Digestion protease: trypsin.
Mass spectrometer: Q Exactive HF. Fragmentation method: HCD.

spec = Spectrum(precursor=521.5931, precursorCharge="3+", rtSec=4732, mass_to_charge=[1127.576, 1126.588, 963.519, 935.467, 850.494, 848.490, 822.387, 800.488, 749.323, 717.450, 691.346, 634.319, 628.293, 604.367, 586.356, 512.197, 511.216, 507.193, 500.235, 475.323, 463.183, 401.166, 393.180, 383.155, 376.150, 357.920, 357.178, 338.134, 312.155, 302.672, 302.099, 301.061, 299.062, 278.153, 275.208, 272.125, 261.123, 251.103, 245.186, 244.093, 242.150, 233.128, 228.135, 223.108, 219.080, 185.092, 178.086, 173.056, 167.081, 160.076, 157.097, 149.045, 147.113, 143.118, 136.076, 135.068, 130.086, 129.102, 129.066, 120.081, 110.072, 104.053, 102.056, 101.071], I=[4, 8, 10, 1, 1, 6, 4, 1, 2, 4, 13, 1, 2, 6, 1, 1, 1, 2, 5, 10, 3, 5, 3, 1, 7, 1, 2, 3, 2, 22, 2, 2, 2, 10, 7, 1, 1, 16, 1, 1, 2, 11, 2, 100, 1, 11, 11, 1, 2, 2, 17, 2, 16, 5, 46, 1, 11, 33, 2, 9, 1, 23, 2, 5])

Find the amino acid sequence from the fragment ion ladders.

The precursor ion (m/z 521.5931, charge 3+) has a neutral mass of 1561.757 Da.

For the y series, read from the C-terminus and start from water plus a proton (19.018):
y1 147.113: +128.095 = K
y2 278.153: +131.040 = M
y3 393.180: +115.027 = D
y ion 634.319: +241.139 = a gap consistent with L/I + Q
y ion 691.346: +57.027 = G
y ion 822.387: +131.041 = M
y ion 935.467: +113.080 = L/I
Beyond the last y ion, up to the whole peptide (MH+): 627.30 = residues left unassigned

In the b series, reading runs from the N-terminus and begins at a proton (1.007):
b ion 157.097: +156.090 = a gap consistent with R, or G + V
b ion 272.125: +115.028 = D
b ion 401.166: +129.041 = E
b ion 500.235: +99.069 = V
b ion 628.293: +128.058 = Q

From these steps alone: {156.090}DEVQLMG{241.139}DMK. L stands for leucine or isoleucine, which have the same mass.

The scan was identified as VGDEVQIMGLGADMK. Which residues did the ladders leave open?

VG weighs 156.090, for the gap of 156.090.
LGA weighs 241.143, for the gap of 241.139.
The peptide's calculated mass is 1561.748 Da.

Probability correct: 0.99
Fragment ions: 129.102 a2 | 104.053 immonium M | 157.097 b2 | 147.113 y1 | 691.346 y7 | 130.086 y1-NH3 | 278.153 y2 | 376.150 y3-NH3 | 401.166 b4 | 101.071 immonium Q | 500.235 b5 | 822.387 y8 | 393.180 y3 | 628.293 b6 | 102.056 immonium E | 302.099 int GDE | 228.135 int GLG | 357.178 int EVQ | 242.150 int LGA | 383.155 b4-H2O | 935.467 y9 | 261.123 y5++ | 634.319 y6 | 244.093 int GAD | 272.125 b3